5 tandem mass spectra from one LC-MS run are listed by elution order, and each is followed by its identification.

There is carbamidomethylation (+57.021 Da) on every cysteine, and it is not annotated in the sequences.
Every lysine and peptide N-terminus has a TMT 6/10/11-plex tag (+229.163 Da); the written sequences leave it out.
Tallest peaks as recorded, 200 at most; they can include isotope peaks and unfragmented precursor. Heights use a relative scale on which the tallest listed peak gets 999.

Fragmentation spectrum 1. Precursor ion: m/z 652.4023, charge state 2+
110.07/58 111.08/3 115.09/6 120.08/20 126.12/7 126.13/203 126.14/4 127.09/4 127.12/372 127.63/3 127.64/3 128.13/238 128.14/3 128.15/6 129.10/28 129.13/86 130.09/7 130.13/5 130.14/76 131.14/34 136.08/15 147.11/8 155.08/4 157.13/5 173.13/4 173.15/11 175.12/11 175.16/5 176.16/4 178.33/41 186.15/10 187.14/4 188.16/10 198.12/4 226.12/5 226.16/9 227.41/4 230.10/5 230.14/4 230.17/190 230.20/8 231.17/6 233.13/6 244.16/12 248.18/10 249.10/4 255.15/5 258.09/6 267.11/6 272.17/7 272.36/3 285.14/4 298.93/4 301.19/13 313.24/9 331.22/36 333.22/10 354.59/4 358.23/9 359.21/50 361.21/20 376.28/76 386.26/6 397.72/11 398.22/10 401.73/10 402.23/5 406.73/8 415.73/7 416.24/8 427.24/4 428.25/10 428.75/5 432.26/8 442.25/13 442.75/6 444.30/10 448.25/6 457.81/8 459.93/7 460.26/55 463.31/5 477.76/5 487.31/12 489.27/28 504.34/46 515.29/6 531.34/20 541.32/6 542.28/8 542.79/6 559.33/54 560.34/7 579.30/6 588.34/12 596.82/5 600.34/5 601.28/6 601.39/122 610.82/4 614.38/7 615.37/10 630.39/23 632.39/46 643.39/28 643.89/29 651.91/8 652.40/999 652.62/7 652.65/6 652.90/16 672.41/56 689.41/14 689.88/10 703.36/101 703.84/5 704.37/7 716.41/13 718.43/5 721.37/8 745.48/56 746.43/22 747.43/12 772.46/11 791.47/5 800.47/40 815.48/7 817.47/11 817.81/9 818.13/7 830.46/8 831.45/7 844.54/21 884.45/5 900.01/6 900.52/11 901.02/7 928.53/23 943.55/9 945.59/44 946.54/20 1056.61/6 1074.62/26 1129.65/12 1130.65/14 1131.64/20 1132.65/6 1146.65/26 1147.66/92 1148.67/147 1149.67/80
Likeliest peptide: ETVLQQK (confidence 0.99)
Modifications: only the fixed ones
Elemental formula: C52[13C]8H104N12[15N]2O17
Monoisotopic mass: 1302.7913 Da
Taxon: Homo sapiens
Precursor neutral mass: 1302.790 Da
Peaks accounted for: 376.28 [y1]; 504.34 [y2]; 632.39 [y3]; 745.48 [y4]; 844.54 [y5]; 945.59 [y6]; 359.21 [b1]; 460.26 [b2]; 559.33 [b3]; 672.41 [b4]; 800.47 [b5]; 928.53 [b6]; 487.31 [y2-17]; 615.37 [y3-17]; 442.25 [b2-18]; 541.32 [b3-18]; 331.22 [a1]; 432.26 [a2]; 531.34 [a3]; 643.39 [prec-18^2+]; 643.89 [prec-17^2+]; 652.40 [prec^2+]; 230.17 [cleaved tag]; 126.12 [tag reporter]; 126.13 [tag reporter]; 127.12 [tag reporter]; 128.13 [tag reporter]; 129.13 [tag reporter]; 130.13 [tag reporter]; 130.14 [tag reporter]; 131.14 [tag reporter]; 231.17 [cleaved tag isotope]; 560.34 [b3 isotope]; 652.90 [prec^2+ isotope]
Probable co-eluting peptide: MQVDPQK, charge 2, m/z 652.38; its peaks: 489.27 [b2]; 588.34 [b3]; 601.39 [y3]; 703.36 [b4]; 716.41 [y4]; 815.48 [y5]; 943.55 [y6]

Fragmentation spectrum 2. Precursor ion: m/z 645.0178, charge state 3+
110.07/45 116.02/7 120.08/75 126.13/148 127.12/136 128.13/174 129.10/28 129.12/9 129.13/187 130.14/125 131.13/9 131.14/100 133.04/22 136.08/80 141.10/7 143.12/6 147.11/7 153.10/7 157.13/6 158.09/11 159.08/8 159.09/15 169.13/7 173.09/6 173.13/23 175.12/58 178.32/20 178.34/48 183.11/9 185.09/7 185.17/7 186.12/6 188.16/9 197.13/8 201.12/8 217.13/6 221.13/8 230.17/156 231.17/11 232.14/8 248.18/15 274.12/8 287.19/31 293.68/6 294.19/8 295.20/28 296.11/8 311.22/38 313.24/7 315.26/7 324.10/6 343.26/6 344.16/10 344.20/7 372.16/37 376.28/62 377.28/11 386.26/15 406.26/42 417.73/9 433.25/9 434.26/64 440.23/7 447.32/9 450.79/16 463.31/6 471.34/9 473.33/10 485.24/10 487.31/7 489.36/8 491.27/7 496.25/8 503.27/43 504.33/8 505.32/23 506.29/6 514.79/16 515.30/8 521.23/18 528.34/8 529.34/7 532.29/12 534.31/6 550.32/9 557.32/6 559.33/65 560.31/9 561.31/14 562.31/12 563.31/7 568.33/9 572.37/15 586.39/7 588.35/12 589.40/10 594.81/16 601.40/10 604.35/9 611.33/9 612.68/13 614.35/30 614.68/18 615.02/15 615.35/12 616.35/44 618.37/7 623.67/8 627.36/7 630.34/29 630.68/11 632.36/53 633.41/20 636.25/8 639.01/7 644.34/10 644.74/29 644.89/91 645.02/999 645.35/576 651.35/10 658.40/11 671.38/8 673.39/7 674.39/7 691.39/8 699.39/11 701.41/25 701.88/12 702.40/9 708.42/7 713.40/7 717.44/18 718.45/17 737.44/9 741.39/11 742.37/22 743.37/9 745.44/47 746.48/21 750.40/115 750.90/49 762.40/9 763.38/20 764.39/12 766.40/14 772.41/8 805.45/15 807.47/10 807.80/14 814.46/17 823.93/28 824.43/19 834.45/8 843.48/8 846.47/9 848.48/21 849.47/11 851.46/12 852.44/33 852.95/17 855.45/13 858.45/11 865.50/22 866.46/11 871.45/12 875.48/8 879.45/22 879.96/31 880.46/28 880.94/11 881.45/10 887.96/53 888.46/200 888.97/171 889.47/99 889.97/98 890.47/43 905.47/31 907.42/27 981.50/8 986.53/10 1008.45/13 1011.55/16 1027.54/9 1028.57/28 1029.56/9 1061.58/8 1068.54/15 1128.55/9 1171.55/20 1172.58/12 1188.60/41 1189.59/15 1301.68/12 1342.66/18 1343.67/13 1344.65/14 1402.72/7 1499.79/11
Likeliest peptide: GFPTICYFEKGR (confidence 0.99)
Modifications: only the fixed ones
Elemental formula: C84[13C]8H139N19[15N]2O22S
Monoisotopic mass: 1932.0333 Da
Taxon: Homo sapiens
Precursor neutral mass: 1932.032 Da
Peaks accounted for: 175.12 [y1]; 232.14 [y2]; 589.40 [y3]; 295.20 [y3^2+]; 865.50 [y5]; 433.25 [y5^2+]; 1028.57 [y6]; 514.79 [y6^2+]; 1188.60 [y7]; 594.81 [y7^2+]; 1301.68 [y8]; 651.35 [y8^2+]; 1402.72 [y9]; 701.88 [y9^2+]; 1499.79 [y10]; 750.40 [y10^2+]; 823.93 [y11^2+]; 287.19 [b1]; 434.26 [b2]; 632.36 [b4]; 745.44 [b5]; 905.47 [b6]; 1068.54 [b7]; 1344.65 [b9]; 851.46 [b10^2+]; 879.96 [b11^2+]; 158.09 [y1-17]; 572.37 [y3-17]; 701.41 [y4-17]; 848.48 [y5-17]; 1011.55 [y6-17]; 741.39 [y10-18^2+]; 614.35 [b4-18]; 871.45 [b11-17^2+]; 406.26 [a2]; 639.01 [prec-18^3+]; 645.02 [prec^3+]; 274.12 [internal IC]; 296.11 [internal CY-28]; 324.10 [internal CY]; 487.31 [internal EK]; 120.08 [immonium F]; 133.04 [immonium C(cam)]; 136.08 [immonium Y]; 230.17 [cleaved tag]; 126.13 [tag reporter]; 127.12 [tag reporter]; 128.13 [tag reporter]; 129.13 [tag reporter]; 130.14 [tag reporter]; 131.14 [tag reporter]; 231.17 [cleaved tag isotope]; 515.30 [y6^2+ isotope]; 615.35 [b4-18 isotope]; 645.35 [prec^3+ isotope]; 750.90 [y10^2+ isotope]; 824.43 [y11^2+ isotope]; 880.46 [b11^2+ isotope]; 1189.59 [y7 isotope]

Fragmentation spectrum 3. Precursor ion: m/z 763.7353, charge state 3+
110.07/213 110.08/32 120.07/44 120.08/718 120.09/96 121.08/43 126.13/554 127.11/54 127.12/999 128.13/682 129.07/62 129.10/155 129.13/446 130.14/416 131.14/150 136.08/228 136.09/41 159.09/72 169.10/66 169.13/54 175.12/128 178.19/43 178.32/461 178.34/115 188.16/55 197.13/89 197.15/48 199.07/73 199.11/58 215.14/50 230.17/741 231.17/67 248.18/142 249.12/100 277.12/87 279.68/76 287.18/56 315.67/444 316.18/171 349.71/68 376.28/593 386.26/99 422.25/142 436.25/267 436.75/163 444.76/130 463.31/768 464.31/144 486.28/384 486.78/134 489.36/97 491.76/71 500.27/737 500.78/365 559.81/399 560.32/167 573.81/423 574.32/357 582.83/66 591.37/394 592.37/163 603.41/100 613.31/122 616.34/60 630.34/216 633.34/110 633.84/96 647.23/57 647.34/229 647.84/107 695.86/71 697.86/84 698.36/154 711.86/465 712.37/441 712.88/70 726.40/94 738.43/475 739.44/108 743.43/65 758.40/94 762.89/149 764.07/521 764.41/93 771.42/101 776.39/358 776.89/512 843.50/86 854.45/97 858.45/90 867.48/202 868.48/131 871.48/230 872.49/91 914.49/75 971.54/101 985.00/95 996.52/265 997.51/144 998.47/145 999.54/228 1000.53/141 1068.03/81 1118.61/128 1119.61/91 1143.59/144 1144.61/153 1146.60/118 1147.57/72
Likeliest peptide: REDIQQFFEEFQSK (confidence 0.99)
Modifications: only the fixed ones
Elemental formula: C98[13C]8H159N23[15N]2O31
Monoisotopic mass: 2288.1843 Da
Taxon: Homo sapiens
Precursor neutral mass: 2288.184 Da
Peaks accounted for: 376.28 [y1]; 463.31 [y2]; 591.37 [y3]; 738.43 [y4]; 867.48 [y5]; 996.52 [y6]; 1143.59 [y7]; 630.34 [b3]; 315.67 [b3^2+]; 743.43 [b4]; 871.48 [b5]; 436.25 [b5^2+]; 999.54 [b6]; 500.27 [b6^2+]; 1146.60 [b7]; 573.81 [b7^2+]; 647.34 [b8^2+]; 711.86 [b9^2+]; 776.39 [b10^2+]; 287.18 [y3-18^2+]; 613.31 [b3-17]; 726.40 [b4-17]; 854.45 [b5-17]; 491.76 [b6-17^2+]; 971.54 [a6]; 1118.61 [a7]; 249.12 [internal FE-28]; 277.12 [internal FE]; 120.08 [immonium F]; 230.17 [cleaved tag]; 126.13 [tag reporter]; 127.12 [tag reporter]; 128.13 [tag reporter]; 129.13 [tag reporter]; 130.14 [tag reporter]; 131.14 [tag reporter]; 121.08 [immonium F isotope]; 231.17 [cleaved tag isotope]; 316.18 [b3^2+ isotope]; 436.75 [b5^2+ isotope]; 464.31 [y2 isotope]; 500.78 [b6^2+ isotope]; 592.37 [y3 isotope]; 647.84 [b8^2+ isotope]; 712.37 [b9^2+ isotope]; 739.44 [y4 isotope]; 776.89 [b10^2+ isotope]; 868.48 [y5 isotope]; 872.49 [b5 isotope]; 1119.61 [a7 isotope]; 1144.61 [y7 isotope]

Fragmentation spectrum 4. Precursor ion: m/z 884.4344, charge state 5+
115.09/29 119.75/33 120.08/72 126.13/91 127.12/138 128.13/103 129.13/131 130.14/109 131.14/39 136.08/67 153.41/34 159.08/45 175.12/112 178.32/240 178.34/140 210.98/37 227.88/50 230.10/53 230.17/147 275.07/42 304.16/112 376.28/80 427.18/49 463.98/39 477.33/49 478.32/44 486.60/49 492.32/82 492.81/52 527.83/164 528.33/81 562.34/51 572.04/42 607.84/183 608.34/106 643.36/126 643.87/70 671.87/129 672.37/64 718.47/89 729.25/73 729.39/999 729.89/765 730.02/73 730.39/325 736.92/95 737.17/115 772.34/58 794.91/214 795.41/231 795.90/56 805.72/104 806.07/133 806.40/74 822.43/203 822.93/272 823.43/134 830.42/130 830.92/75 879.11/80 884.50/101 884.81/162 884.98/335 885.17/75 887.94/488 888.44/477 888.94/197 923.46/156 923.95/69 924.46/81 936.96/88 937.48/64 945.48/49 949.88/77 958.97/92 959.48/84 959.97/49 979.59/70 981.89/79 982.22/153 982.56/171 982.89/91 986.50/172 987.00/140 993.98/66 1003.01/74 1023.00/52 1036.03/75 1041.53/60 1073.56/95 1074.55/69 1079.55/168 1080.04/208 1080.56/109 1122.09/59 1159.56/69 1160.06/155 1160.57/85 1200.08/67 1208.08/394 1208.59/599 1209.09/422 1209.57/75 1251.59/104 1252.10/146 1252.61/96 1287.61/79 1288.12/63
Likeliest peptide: MKPPAACAGDMADAASPCSVVNDLRWDLSAQQIEER (confidence 0.99)
Modifications: only the fixed ones
Elemental formula: C180[13C]8H303N51[15N]2O61S4
Monoisotopic mass: 4417.1329 Da
Taxon: Homo sapiens
Precursor neutral mass: 4417.136 Da
Peaks accounted for: 175.12 [y1]; 304.16 [y2]; 1073.56 [y9]; 822.43 [y13^2+]; 936.96 [y15^2+]; 986.50 [y16^2+]; 1036.03 [y17^2+]; 1079.55 [y18^2+]; 1159.56 [y19^2+]; 1208.08 [y20^2+]; 805.72 [y20^3+]; 1251.59 [y21^2+]; 718.47 [b2]; 492.32 [b5^2+]; 527.83 [b6^2+]; 607.84 [b7^2+]; 643.36 [b8^2+]; 671.87 [b9^2+]; 729.39 [b10^2+]; 794.91 [b11^2+]; 830.42 [b12^2+]; 887.94 [b13^2+]; 923.46 [b14^2+]; 958.97 [b15^2+]; 993.98 [b16-17^2+]; 159.08 [internal AS]; 230.17 [cleaved tag]; 126.13 [tag reporter]; 127.12 [tag reporter]; 128.13 [tag reporter]; 129.13 [tag reporter]; 130.14 [tag reporter]; 131.14 [tag reporter]; 528.33 [b6^2+ isotope]; 608.34 [b7^2+ isotope]; 672.37 [b9^2+ isotope]; 729.89 [b10^2+ isotope]; 730.39 [b10^2+ 2nd isotope]; 795.41 [b11^2+ isotope]; 795.90 [b11^2+ 2nd isotope]; 806.07 [y20^3+ isotope]; 806.40 [y20^3+ 2nd isotope]; 822.93 [y13^2+ isotope]; 823.43 [y13^2+ 2nd isotope]; 888.44 [b13^2+ isotope]; 888.94 [b13^2+ 2nd isotope]; 987.00 [y16^2+ isotope]; 1080.04 [y18^2+ isotope]; 1080.56 [y18^2+ 2nd isotope]; 1160.06 [y19^2+ isotope]; 1208.59 [y20^2+ isotope]; 1209.09 [y20^2+ 2nd isotope]; 1252.10 [y21^2+ isotope]; 1252.61 [y21^2+ 2nd isotope]

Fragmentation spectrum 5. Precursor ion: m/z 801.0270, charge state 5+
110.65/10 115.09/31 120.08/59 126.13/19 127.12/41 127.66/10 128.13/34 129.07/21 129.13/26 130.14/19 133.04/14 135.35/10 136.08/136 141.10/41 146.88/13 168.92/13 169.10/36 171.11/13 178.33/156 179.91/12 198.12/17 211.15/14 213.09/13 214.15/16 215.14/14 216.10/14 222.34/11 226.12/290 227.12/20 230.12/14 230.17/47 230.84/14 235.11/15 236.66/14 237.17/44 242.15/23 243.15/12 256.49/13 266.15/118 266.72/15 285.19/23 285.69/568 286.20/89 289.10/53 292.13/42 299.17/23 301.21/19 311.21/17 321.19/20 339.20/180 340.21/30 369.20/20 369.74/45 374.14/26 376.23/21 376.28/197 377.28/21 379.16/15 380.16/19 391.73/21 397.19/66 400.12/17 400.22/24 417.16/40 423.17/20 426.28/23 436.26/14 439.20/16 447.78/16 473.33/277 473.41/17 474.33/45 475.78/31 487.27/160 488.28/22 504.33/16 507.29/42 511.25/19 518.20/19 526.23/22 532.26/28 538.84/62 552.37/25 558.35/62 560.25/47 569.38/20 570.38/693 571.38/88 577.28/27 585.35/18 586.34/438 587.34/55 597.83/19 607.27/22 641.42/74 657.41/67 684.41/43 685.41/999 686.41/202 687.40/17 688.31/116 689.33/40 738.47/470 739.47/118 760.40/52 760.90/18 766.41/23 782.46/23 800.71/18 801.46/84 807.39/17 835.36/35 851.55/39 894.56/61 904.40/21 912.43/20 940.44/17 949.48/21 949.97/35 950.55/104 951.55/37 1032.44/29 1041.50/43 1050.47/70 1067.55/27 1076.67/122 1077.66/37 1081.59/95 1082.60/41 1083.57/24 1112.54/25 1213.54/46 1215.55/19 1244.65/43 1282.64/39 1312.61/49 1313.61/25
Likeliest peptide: AGEVVPPAMYQFSQYVCQQTGLQIPQLPAPPK (confidence 0.90)
Modifications: only the fixed ones
Elemental formula: C177[13C]8H288N42[15N]2O50S2
Monoisotopic mass: 4000.0996 Da
Taxon: Homo sapiens
Precursor neutral mass: 4000.099 Da
Peaks accounted for: 376.28 [y1]; 473.33 [y2]; 237.17 [y2^2+]; 570.38 [y3]; 285.69 [y3^2+]; 641.42 [y4]; 738.47 [y5]; 369.74 [y5^2+]; 426.28 [y6^2+]; 1076.67 [y8]; 538.84 [y8^2+]; 301.21 [b1]; 487.27 [b3]; 586.34 [b4]; 685.41 [b5]; 782.46 [b6]; 950.55 [b8]; 1081.59 [b9]; 1244.65 [b10]; 552.37 [y3-18]; 558.35 [a4]; 657.41 [a5]; 141.10 [internal PA-28]; 169.10 [internal PA]; 171.11 [internal GL]; 198.12 [internal PQ-28]; 211.15 [internal IP]; 214.15 [internal LQ-28]; 216.10 [internal SQ]; 226.12 [internal PQ]; 230.12 [internal QT]; 235.11 [internal FS]; 242.15 [internal LQ]; 266.15 [internal PPA]; 289.10 [internal CQ]; 292.13 [internal YQ]; 299.17 [internal GLQ]; 339.20 [internal QIP]; 379.16 [internal SQY]; 397.19 [internal PPAM]; 417.16 [internal CQQ]; 423.17 [internal MYQ]; 436.26 [internal PQLP]; 439.20 [internal YQF]; 507.29 [internal PQLPA]; 518.20 [internal CQQT]; 526.23 [internal YQFS]; 560.25 [internal PPAMY]; 688.31 [internal PPAMYQ]; 120.08 [immonium F]; 133.04 [immonium C(cam)]; 136.08 [immonium Y]; 230.17 [cleaved tag]; 126.13 [tag reporter]; 127.12 [tag reporter]; 128.13 [tag reporter]; 129.13 [tag reporter]; 130.14 [tag reporter]; 227.12 [internal PQ isotope]; 286.20 [y3^2+ isotope]; 340.21 [internal QIP isotope]; 377.28 [y1 isotope]; 474.33 [y2 isotope]; 488.28 [b3 isotope]; 571.38 [y3 isotope]; 587.34 [b4 isotope]; 686.41 [b5 isotope]; 739.47 [y5 isotope]; 951.55 [b8 isotope]; 1077.66 [y8 isotope]; 1082.60 [b9 isotope]

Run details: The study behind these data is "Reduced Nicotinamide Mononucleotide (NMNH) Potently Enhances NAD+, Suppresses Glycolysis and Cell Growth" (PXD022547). Sample source (organism): Homo sapiens. The study tests whether reduced nicotinamide mononucleotide (NMNH) raises NAD+ and NADH more strongly than NMN and how it affects glycolysis, the TCA cycle and cell growth. Proteomics of human cultured cells treated with NMNH or control used TMT sixplex labelling, so each run holds a mix of conditions, apparently split into HPLC fractions. Experimental condition: material: cultured cells. The digestion used trypsin. Tandem mass spectra were obtained on Orbitrap Fusion Lumos by means of HCD fragmentation.